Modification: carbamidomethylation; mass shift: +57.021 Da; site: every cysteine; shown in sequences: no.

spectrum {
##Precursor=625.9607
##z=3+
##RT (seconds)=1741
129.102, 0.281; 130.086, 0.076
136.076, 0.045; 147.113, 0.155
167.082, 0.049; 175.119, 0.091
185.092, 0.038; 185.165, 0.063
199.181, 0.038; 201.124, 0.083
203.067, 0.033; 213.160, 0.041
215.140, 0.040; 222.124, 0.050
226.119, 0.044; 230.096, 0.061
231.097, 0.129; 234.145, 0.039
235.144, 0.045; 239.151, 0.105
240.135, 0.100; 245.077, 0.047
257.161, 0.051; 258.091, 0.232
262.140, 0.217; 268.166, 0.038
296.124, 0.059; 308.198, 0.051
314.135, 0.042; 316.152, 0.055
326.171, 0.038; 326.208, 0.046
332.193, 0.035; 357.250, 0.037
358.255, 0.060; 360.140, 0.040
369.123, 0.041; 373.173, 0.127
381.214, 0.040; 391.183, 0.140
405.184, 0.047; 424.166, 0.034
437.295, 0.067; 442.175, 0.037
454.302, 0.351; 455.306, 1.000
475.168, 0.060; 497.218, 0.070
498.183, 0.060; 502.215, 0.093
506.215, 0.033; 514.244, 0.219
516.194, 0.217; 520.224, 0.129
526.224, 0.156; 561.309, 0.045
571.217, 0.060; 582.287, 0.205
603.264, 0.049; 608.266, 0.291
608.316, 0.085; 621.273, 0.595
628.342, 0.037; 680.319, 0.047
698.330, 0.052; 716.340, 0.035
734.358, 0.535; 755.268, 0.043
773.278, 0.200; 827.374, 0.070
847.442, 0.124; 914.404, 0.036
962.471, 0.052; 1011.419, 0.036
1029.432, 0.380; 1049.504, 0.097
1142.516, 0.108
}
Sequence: KQPCPSESDIITEEDK
Probability correct: 99%
Share of listed intensity explained: 60% | Source protein: PC4 and SFRS1-interacting protein (PSIP1, O75475) | Location: 201-216 | Organism: Homo sapiens | Residues whose order the peaks leave open: K1-Q2, P3-C4, P5-S6
Ion assignments: 129.102 y1-H2O, 130.086 y1-NH3, 147.113 y1, 167.082 int PS-H2O, 185.092 int PS, 203.067 int SD, 215.140 int IT, 226.119 int QP, 230.096 int PC-CO, 231.097 int TE, 239.151 b2-H2O, 240.135 b2-NH3, 245.077 int ED, 257.161 b2, 258.091 int PC, 262.140 y2, 296.124 int PSE-H2O, 314.135 int PSE, 316.152 int SDI, 360.140 int TEE, 373.173 y3-H2O, 391.183 y3, 405.184 b7-H2O^2, 442.175 int PCPS, 475.168 int TEED, 497.218 b4-NH3, 502.215 y4-H2O, 506.215 b9-H2O^2, 514.244 b4, 516.194 int PSESD, 520.224 y4, 571.217 int PCPSE, 603.264 y5-H2O, 621.273 y5, 680.319 b6-H2O, 698.330 b6, 734.358 y6, 827.374 b7, 847.442 y7, 914.404 b8, 962.471 y8, 1011.419 b9-H2O, 1029.432 b9, 1049.504 y9, 1142.516 b10

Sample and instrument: In terms of species, the sample is from Homo sapiens. Sample conditions: clinical group: histologically normal; time: adult; material: CD4+ T cells; extract: basic reversed-phase peptide fractionation; method: basic reversed-phase fractionation, LTQ Orbitrap Elite; fraction: 04. Fragmentation was carried out by HCD.